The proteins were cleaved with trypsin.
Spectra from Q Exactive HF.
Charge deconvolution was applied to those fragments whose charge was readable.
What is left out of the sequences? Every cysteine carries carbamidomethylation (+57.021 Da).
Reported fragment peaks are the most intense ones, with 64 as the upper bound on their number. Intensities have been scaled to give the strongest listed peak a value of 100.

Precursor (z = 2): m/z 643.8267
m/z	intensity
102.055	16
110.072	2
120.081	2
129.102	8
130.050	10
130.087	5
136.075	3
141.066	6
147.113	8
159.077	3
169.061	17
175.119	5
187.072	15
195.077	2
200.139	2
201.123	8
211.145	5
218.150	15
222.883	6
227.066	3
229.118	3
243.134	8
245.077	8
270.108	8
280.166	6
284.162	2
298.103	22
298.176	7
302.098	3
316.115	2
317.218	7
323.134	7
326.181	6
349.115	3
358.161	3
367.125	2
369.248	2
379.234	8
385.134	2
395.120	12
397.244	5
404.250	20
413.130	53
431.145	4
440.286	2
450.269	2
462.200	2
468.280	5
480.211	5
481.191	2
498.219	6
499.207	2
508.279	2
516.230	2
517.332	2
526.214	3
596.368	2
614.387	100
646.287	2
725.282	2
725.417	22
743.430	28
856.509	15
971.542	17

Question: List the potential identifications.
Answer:
1) EGEDLEPLSVAK, probability 99%

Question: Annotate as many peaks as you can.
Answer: 147.113 [y1]; 218.150 [y2]; 317.218 [y3]; 404.250 [y4]; 517.332 [y5]; 614.387 [y6]; 743.430 [y7]; 856.509 [y8]; 971.542 [y9]; 187.072 [b2]; 316.115 [b3]; 431.145 [b4]; 129.102 [y1-18]; 130.087 [y1-17]; 200.139 [y2-18]; 201.123 [y2-17]; 725.417 [y7-18]; 169.061 [b2-18]; 298.103 [b3-18]; 413.130 [b4-18]; 526.214 [b5-18]; 102.055 [a1]; 159.077 [a2]; 211.145 [internal PL]; 227.066 [internal ED-18]; 229.118 [internal DL]; 243.134 [internal LE]; 245.077 [internal ED]; 280.166 [internal PLS-18]; 298.176 [internal PLS]; 302.098 [internal GED]; 358.161 [internal EDL]; 397.244 [internal PLSV]; 468.280 [internal PLSVA]

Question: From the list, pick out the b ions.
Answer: b2, b3 and b4.

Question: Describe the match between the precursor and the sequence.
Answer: The calculated value is m/z 643.8274, and the resulting error is -1.0 ppm.

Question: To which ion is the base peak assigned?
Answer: The ion at m/z 614.387 is y6, corresponding to the last 6 residues (PLSVAK), charge 1+.